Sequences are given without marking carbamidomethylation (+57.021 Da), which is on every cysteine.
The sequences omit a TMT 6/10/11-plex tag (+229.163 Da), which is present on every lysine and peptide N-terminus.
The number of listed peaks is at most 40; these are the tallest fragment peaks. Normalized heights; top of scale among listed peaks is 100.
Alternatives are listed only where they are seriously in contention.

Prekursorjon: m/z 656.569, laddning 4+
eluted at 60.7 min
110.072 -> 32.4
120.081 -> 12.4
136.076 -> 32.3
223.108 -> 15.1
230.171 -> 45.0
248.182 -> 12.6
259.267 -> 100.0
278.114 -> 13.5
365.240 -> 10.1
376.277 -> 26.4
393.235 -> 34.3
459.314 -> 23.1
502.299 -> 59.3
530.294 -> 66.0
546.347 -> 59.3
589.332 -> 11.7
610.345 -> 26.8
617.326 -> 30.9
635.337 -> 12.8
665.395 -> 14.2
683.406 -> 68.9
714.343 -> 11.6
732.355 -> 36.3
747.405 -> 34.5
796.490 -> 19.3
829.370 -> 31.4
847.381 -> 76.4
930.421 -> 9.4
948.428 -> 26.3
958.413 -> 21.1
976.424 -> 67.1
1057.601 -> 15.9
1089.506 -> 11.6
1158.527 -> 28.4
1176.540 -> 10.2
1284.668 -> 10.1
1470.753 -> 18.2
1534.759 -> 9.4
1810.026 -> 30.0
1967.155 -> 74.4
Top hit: YHSN[Deamidated]N[Deamidated]EISYYNFLHSM[Oxidation]K - 0.99
Chemical formula: C113[13C]8H173N25[15N]2O36S
Calculated monoisotopic mass: 2622.2466 Da
Matched intensity: 79%
Backbone bonds with an ion: 12 of 16
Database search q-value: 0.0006
Source protein: Spore coat protein B (cotB, P07789)
Residues the ladder does not order: Y10-L13, S15-M16
Labelled peaks:
110.072 -> 32.4 immonium H
120.081 -> 12.4 immonium F
136.076 -> 32.3 immonium Y
223.108 -> 15.1 none
230.171 -> 45.0 cleaved tag
248.182 -> 12.6 none
259.267 -> 100.0 none
278.114 -> 13.5 internal YN
365.240 -> 10.1 a1
376.277 -> 26.4 y1
393.235 -> 34.3 b1
459.314 -> 23.1 y2-CH4SO
502.299 -> 59.3 a2
530.294 -> 66.0 b2
546.347 -> 59.3 y3-CH4SO
589.332 -> 11.7 a3
610.345 -> 26.8 y3
617.326 -> 30.9 b3
635.337 -> 12.8 none
665.395 -> 14.2 none
683.406 -> 68.9 y4-CH4SO
714.343 -> 11.6 b4-H2O
732.355 -> 36.3 b4
747.405 -> 34.5 y4
796.490 -> 19.3 y5-CH4SO
829.370 -> 31.4 b5-H2O
847.381 -> 76.4 b5
930.421 -> 9.4 b13-NH3^2
948.428 -> 26.3 a6
958.413 -> 21.1 b6-H2O
976.424 -> 67.1 b6
1057.601 -> 15.9 y7-CH4SO
1089.506 -> 11.6 b7
1158.527 -> 28.4 b8-H2O
1176.540 -> 10.2 b8
1284.668 -> 10.1 y8
1470.753 -> 18.2 y10-CH4SO
1534.759 -> 9.4 y10
1810.026 -> 30.0 none
1967.155 -> 74.4 none

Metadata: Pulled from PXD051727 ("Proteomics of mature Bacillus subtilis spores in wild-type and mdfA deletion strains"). The sample analysed here came from Bacillus subtilis PY79. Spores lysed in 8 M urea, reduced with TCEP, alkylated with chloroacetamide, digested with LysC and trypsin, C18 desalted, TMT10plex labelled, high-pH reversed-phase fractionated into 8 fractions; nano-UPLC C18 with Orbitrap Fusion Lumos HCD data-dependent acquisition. The sample: strain: PY79; material: mature spores; extract: high pH reversed-phase peptide fraction; fraction: 4. Proteins were cut into peptides with trypsin.